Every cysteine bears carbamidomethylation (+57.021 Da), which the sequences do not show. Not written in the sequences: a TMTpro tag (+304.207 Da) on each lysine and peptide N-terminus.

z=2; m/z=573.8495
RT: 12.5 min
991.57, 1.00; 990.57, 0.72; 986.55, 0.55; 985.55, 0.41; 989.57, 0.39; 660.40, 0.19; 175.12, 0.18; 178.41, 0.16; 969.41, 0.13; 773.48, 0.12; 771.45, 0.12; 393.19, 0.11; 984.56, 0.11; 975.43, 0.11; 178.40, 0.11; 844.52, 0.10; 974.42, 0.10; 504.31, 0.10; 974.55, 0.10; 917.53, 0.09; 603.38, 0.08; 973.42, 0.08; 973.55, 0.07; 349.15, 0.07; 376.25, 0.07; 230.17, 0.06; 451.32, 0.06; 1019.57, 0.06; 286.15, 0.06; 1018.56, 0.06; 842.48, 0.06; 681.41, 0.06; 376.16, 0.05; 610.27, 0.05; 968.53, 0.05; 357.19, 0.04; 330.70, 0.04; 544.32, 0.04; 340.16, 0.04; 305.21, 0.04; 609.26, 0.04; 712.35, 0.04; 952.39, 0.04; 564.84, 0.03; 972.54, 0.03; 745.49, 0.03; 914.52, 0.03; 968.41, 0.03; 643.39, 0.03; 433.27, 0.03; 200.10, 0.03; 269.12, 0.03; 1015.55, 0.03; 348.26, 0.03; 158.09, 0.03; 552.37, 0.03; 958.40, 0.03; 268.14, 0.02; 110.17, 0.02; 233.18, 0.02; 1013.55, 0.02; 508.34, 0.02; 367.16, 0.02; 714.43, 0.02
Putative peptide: AGAVGLAQR, probability 99%
Modifications: only the fixed ones; Molecular formula: C43[13C]7H88N14[15N]2O14; Precursor error: +0.3 ppm; Backbone bonds with an ion: 8 of 8; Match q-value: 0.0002; Protein match: Medium-chain specific acyl-CoA dehydrogenase, mitochondrial (ACADM, P11310); Residues: 286-294; Protein's organism: Homo sapiens; Precursor neutral mass: 1145.684 Da; Order not shown by the fragments: none
Annotated peaks:
991.57, 1.00 <unknown>; 990.57, 0.72 <unknown>; 986.55, 0.55 <unknown>; 985.55, 0.41 <unknown>; 989.57, 0.39 <unknown>; 660.40, 0.19 <b5>; 175.12, 0.18 <y1>; 178.41, 0.16 <unknown>; 969.41, 0.13 <unknown>; 773.48, 0.12 <b6>; 771.45, 0.12 <y8>; 393.19, 0.11 <unknown>; 984.56, 0.11 <unknown>; 975.43, 0.11 <unknown>; 178.40, 0.11 <unknown>; 844.52, 0.10 <b7>; 974.42, 0.10 <unknown>; 504.31, 0.10 <b3>; 974.55, 0.10 <unknown>; 917.53, 0.09 <unknown>; 603.38, 0.08 <b4>; 973.42, 0.08 <unknown>; 973.55, 0.07 <unknown>; 349.15, 0.07 <unknown>; 376.25, 0.07 <b1>; 230.17, 0.06 <unknown>; 451.32, 0.06 <unknown>; 1019.57, 0.06 <unknown>; 286.15, 0.06 <y2-NH3>; 1018.56, 0.06 <unknown>; 842.48, 0.06 <unknown>; 681.41, 0.06 <unknown>; 376.16, 0.05 <unknown>; 610.27, 0.05 <unknown>; 968.53, 0.05 <unknown>; 357.19, 0.04 <y3-NH3>; 330.70, 0.04 <unknown>; 544.32, 0.04 <y5>; 340.16, 0.04 <unknown>; 305.21, 0.04 <cleaved tag>; 609.26, 0.04 <unknown>; 712.35, 0.04 <unknown>; 952.39, 0.04 <unknown>; 564.84, 0.03 <prec-H2O++>; 972.54, 0.03 <unknown>; 745.49, 0.03 <a6>; 914.52, 0.03 <unknown>; 968.41, 0.03 <unknown>; 643.39, 0.03 <y6>; 433.27, 0.03 <b2>; 200.10, 0.03 <unknown>; 269.12, 0.03 <unknown>; 1015.55, 0.03 <unknown>; 348.26, 0.03 <a1>; 158.09, 0.03 <y1-NH3>; 552.37, 0.03 <unknown>; 958.40, 0.03 <unknown>; 268.14, 0.02 <unknown>; 110.17, 0.02 <unknown>; 233.18, 0.02 <unknown>; 1013.55, 0.02 <unknown>; 508.34, 0.02 <unknown>; 367.16, 0.02 <unknown>; 714.43, 0.02 <y7>

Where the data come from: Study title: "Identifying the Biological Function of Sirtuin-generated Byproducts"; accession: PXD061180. The sample comes from Homo sapiens. The sample: strain: HCT116; material: cell lysate; extract: soluble fraction after 48-58 °C heat gradient; multiplexed treatments: water control, O-acetyl-ADP-ribose, ADP-ribose, nicotinamide, NAD, AMP (1 mM each). Proteins were cut into peptides with trypsin. Instrument = Orbitrap Fusion Lumos; fragmentation = HCD.